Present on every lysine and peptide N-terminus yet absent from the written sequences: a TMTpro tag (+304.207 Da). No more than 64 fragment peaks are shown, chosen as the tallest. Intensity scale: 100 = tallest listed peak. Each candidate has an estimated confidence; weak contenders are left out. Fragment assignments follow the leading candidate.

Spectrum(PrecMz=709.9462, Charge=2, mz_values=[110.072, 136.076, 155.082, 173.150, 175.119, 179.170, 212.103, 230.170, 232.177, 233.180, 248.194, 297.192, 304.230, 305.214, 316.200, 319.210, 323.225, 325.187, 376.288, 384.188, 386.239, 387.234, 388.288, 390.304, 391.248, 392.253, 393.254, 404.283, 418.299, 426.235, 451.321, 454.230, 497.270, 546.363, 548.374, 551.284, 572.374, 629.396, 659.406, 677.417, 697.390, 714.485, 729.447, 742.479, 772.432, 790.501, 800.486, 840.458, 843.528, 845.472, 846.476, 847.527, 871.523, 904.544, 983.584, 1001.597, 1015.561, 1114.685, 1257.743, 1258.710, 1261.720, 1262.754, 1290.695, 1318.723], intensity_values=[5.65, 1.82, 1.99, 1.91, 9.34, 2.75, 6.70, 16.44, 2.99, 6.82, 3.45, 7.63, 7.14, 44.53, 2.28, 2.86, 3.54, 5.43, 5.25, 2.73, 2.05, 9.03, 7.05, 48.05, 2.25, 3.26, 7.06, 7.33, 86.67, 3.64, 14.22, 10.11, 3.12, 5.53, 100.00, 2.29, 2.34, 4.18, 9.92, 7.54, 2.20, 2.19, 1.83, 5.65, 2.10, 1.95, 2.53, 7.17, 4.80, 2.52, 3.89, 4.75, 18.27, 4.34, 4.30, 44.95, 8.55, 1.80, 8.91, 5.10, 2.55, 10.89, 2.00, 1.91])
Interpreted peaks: y1 (451.321), y2 (548.374), y3 (677.417), y4 (790.501), y5 (847.527), y6 (904.544), y7 (1001.597), b1 (418.299), b3 (572.374), b4 (629.396), b5 (742.479), b6 (871.523), y3-H2O (659.406), y7-H2O (983.584), a1 (390.304), a5 (714.485), a6 (843.528), internal-PG (155.082), internal-PGG (212.103), internal-PGGL (325.187), internal-PGGLE (454.230), internal-PGGLEP (551.284), whole tag (305.214)
Candidate: LPGGLEPK
Assignment confidence: secure, 99%
Modified residues: only the fixed ones
Molecular formula: C53[13C]14H113N11[15N]4O17
Bond coverage: 7 of 7
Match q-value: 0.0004
Source protein: Insulin-like growth factor-binding protein 4 (IGFBP4, P22692)
Position in protein: 237-244
Measured neutral mass: 1417.878 Da

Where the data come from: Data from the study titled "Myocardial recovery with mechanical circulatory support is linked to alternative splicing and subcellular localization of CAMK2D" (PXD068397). The sample under study is from Homo sapiens. Protein cleavage by trypsin. Instrument | Q Exactive HF-X. Fragments with a clear isotope pattern were recalculated as singly charged ions.